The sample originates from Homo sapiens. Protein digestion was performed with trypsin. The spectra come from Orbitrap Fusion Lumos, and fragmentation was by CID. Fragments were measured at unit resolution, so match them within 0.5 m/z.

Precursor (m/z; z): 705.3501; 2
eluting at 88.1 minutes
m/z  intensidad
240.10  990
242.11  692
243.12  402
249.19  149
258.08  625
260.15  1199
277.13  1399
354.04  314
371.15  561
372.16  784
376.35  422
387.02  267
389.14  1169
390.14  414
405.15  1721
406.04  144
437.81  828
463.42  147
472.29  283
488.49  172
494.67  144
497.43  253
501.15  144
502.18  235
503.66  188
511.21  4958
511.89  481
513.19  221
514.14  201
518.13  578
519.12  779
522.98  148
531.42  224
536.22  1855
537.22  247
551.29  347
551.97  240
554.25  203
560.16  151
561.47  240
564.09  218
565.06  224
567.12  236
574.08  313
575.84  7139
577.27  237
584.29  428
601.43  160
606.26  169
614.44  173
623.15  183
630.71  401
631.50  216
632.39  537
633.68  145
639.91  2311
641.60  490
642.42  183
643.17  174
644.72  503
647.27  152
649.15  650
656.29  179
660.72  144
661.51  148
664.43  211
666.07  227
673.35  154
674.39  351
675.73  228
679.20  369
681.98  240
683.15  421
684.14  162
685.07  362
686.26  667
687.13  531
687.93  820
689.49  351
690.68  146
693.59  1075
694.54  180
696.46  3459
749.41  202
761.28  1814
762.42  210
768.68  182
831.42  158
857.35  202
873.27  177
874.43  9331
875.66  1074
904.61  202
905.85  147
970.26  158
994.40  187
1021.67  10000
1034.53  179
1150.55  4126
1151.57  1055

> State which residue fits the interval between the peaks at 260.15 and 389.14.
The gap amounts to 128.99; the matching residue is glutamate (E) at residue mass 129.04.

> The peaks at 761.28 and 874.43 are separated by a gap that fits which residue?
gap=113.15; residue=leucine or isoleucine (L/I); residue mass=113.08

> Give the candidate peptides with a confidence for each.
[TMT6plex]-QNC[Carbamidomethyl]ELFEQL [0.99]

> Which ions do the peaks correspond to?
242.11 -> y2-H2O; 260.15 -> y2; 371.15 -> y3-H2O; 372.16 -> y3-NH3; 389.14 -> y3; 390.14 -> y3 isotope; 472.29 -> b2; 536.22 -> y4; 537.22 -> y4 isotope; 696.46 -> precursor-H2O 2+; 761.28 -> b4; 762.42 -> b4 isotope; 857.35 -> b5-NH3; 874.43 -> b5; 1021.67 -> b6; 1150.55 -> b7; 1151.57 -> b7 isotope

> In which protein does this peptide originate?
Albumin (ALB, P02768), residues 414 to 422.